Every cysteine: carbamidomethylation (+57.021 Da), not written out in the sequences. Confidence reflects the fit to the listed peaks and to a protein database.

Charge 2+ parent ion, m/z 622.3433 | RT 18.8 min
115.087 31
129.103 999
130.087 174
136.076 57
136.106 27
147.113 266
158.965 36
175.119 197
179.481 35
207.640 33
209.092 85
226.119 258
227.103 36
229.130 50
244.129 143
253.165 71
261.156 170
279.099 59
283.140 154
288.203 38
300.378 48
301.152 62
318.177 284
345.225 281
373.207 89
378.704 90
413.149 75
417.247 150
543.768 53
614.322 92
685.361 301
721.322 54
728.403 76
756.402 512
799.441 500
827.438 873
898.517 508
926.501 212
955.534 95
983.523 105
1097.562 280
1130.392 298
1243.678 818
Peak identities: y1 +K at 147.113, y2 +N at 261.156, y3 +G at 318.177, y4 +V at 417.247, b6 at 614.322, b7 +A at 685.361, b8 +A at 756.402, b8++ at 378.704, b9 +A at 827.438, b10 +V at 926.501, b11 +G at 983.523, b12 +N at 1097.562, y1-H2O at 129.103, y1-NH3 at 130.087, y2-NH3 at 244.129, y3-NH3 at 301.152, b2-NH3 at 253.165, a8 at 728.403, a9 at 799.441, a11 at 955.534, precursor at 1243.678
Candidate: IRDTGAAAAVGNK (99%)
Modified residues: none
Molecular formula: C51H90N18O18
Bonds covered: 7 of 12

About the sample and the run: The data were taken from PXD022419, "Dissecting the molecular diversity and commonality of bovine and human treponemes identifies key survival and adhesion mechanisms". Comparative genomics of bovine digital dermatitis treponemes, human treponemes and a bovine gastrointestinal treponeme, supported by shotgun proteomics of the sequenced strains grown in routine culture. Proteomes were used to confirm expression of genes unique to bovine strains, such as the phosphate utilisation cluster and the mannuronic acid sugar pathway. Sample details: material: cell pellet. Proteins were digested with trypsin. Note that the instrument was Q Exactive.